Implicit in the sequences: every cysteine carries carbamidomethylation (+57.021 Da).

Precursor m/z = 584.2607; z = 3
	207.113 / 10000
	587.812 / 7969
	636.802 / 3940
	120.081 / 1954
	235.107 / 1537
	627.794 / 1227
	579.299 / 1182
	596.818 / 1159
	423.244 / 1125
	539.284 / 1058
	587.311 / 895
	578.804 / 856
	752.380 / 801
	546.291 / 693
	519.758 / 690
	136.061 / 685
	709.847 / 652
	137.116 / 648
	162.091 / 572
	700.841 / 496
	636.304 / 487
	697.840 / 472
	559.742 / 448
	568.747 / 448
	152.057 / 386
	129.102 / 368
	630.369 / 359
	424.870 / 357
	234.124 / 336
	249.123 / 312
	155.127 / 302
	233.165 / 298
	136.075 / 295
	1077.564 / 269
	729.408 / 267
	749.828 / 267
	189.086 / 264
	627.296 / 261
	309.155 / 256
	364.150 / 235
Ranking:
- SFEDPPNHAR[Label:13C(6)15N(4)]S[Phospho]PGNK[Label:13C(6)15N(2)] (almost certain, 99%)
Modifications: a heavy SILAC label on R10, phosphorylation on S11 and a heavy SILAC label on K15; From protein: DNA (cytosine-5)-methyltransferase 1 (DNMT1, P26358); Location: 1095-1109; Precursor neutral mass: 1749.760 Da
Peak assignments: [(207.113, "a2"), (587.812, "y11-H3PO4²⁺"), (636.802, "y11²⁺"), (120.081, "immonium F"), (235.107, "b2"), (627.794, "y11-H2O²⁺"), (423.244, "y4"), (539.284, "y10-H3PO4²⁺"), (709.847, "y13-H3PO4²⁺"), (137.116, "y1-H2O"), (155.127, "y1"), (1077.564, "y10-H3PO4"), (729.408, "y7-H3PO4"), (309.155, "internal-PPN"), (364.150, "b3")]

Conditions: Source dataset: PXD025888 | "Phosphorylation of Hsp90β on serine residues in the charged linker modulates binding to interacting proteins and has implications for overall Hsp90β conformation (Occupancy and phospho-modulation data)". The sample derives from Homo sapiens. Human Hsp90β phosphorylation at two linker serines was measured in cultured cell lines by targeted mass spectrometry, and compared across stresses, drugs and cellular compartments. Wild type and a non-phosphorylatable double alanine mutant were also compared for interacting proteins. These spectra were measured on Orbitrap Fusion.